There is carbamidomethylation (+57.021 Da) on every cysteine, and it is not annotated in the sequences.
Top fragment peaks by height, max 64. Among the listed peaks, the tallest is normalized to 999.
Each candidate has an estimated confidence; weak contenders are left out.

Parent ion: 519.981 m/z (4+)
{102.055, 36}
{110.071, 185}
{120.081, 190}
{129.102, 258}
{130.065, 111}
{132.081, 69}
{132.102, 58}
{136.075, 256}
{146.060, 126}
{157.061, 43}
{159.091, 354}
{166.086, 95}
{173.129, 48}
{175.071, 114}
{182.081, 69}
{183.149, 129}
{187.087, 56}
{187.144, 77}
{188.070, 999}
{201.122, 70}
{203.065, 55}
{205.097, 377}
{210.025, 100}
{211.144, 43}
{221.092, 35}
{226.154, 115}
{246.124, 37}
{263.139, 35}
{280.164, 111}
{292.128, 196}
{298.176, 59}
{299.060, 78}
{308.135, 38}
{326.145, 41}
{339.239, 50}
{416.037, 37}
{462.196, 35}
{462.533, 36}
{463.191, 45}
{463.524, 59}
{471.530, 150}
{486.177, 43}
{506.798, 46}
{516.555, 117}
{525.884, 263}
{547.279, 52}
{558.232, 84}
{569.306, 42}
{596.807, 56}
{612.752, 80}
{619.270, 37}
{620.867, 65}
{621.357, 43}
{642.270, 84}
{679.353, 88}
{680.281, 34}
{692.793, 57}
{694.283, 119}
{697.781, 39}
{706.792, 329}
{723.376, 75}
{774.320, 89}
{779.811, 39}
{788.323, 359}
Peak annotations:
| m/z | ion |
|---|---|
| 205.097 | y1 +W |
| 292.128 | y2 +S |
| 326.145 | b3 +TSH |
| 486.177 | b4 +C |
| 642.270 | b11++ |
| 706.792 | b12++ +E |
| 471.530 | b12+++ |
| 788.323 | b13++ +Y |
| 525.884 | b13+++ |
| 558.232 | b14+++ +P |
| 187.087 | y1-H2O |
| 308.135 | b3-H2O |
| 697.781 | b12-H2O++ |
| 779.811 | b13-NH3++ |
| 280.164 | int PLS-H2O |
| 298.176 | int PLS |
| 102.055 | E immonium |
| 110.071 | H immonium |
| 136.075 | Y immonium |
| 159.091 | W immonium |
Peptide: TSHCVSASCRHEYPLSW 99%
Mods: only the fixed ones
Molecular formula: C88H129N27O28S2
Monoisotopic mass: 2075.8942 Da
Explained intensity: 42%
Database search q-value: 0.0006
Organism: Homo sapiens

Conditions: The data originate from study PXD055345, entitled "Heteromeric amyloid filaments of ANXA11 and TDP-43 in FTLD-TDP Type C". The sample derives from Homo sapiens. Conditions of this sample: material: prefrontal cortex, sarkosyl-insoluble filament extract; clinical group: FTLD-TDP type C; extract: sarkosyl-insoluble, chymotrypsin digest; fraction: 4. Protease for the digest: chymotrypsin. Note that the data were acquired on Q Exactive Plus with HCD fragmentation.